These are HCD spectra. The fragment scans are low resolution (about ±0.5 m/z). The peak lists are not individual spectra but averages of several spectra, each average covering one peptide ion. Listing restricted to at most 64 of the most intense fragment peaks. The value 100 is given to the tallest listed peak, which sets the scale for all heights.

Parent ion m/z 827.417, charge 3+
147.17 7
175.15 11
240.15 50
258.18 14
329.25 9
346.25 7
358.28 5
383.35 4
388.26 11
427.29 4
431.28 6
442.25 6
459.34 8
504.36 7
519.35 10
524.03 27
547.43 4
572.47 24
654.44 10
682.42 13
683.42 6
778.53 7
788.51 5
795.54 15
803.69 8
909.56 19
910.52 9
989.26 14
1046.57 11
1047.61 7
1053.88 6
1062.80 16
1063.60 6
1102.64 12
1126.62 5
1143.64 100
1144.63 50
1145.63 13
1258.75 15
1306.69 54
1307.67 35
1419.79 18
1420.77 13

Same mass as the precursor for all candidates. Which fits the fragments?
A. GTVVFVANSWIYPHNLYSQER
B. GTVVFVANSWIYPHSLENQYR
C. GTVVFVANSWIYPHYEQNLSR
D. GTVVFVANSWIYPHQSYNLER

A.

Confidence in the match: near certain, 99%
Identified fragments: 1143.64 = y9; 1306.69 = y10; 1144.63 = y9 iso1; 240.15 = b3-18; 1307.67 = y10 iso1; 524.03 = y8^2+; 572.47 = y9^2+; 909.56 = y7; 1419.79 = y11; 1062.80 = y17^2+; 795.54 = y6; 258.18 = b3; 989.26 = y16^2+; 682.42 = y5; 1420.77 = y11 iso1; 175.15 = y1; 1046.57 = y8; 519.35 = y4; 329.25 = a4; 910.52 = y7 iso1; 803.69 = y12^2+; 778.53 = y6-17; 1047.61 = y8 iso1; 504.36 = b5; 683.42 = y5 iso1; 1126.62 = y9-17; 788.51 = b8